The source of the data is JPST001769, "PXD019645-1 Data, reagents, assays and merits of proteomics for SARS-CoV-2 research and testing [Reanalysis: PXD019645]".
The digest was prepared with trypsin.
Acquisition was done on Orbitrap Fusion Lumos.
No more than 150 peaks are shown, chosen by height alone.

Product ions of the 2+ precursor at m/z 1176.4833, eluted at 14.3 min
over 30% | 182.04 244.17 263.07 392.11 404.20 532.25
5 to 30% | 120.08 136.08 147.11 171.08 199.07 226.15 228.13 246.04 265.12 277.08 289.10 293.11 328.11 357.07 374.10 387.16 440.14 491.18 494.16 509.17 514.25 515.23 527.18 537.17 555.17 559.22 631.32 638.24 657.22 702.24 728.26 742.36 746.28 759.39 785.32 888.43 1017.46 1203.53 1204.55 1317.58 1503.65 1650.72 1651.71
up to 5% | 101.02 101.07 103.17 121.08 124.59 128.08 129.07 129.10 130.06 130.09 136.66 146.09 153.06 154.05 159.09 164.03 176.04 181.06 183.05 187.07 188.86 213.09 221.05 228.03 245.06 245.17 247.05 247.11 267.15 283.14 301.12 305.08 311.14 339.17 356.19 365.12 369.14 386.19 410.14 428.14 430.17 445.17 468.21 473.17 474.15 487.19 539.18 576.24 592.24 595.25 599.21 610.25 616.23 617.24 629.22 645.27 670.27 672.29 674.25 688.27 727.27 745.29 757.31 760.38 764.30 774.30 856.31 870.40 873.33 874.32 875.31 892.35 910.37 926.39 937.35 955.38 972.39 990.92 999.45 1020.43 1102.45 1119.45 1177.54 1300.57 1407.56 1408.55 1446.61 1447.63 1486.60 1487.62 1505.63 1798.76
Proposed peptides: {"DM[Oxidation]EYFFGENWEEQVQC[Carbamidomethyl]PK": "99%"}
Elemental formula: C104H142N24O35S2 | Mass error: +0.4 ppm | Cleavages seen: 16 of 17 | Measured neutral mass: 2350.952 Da | Order taken from the database: D1-M2
Interpreted peaks: 101.07 Q immonium | 120.08 F immonium | 121.08 F immonium M+1 | 129.10 y1-H2O | 130.09 y1-NH3 | 136.08 Y immonium | 147.11 y1 | 159.09 W immonium | 187.07 internal GE | 199.07 b2-CH4SO | 226.15 y2-H2O | 228.13 internal QV | 244.17 y2 | 245.06 b2-H2O | 245.17 y2 M+1 | 263.07 b2 | 265.12 internal EY-CO | 277.08 internal M[Oxidation]E | 283.14 internal YF-CO | 289.10 internal QC[Carbamidomethyl] | 293.11 internal EY | 311.14 internal YF | 328.11 b3-CH4SO | 356.19 internal QVQ | 374.10 b3-H2O | 386.19 y3-H2O | 392.11 b3 | 404.20 y3 | 445.17 internal WEE | 487.19 internal GENW | 491.18 b4-CH4SO | 514.25 y4-H2O | 515.23 y4-NH3 | 527.18 a4 | 532.25 y4 | 537.17 b4-H2O | 555.17 b4 | 559.22 internal ENWE | 631.32 y5 | 638.24 b5-CH4SO | 674.25 a5 | 702.24 b5 | 742.36 y6-NH3 | 759.39 y6 | 785.32 b6-CH4SO | 870.40 y7-H2O | 888.43 y7 | 999.45 y8-H2O | 1017.46 y8 | 1203.53 y9 | 1300.57 y10-NH3 | 1317.58 y10 | 1446.61 y11 | 1447.63 y11 M+1 | 1503.65 y12 | 1650.72 y13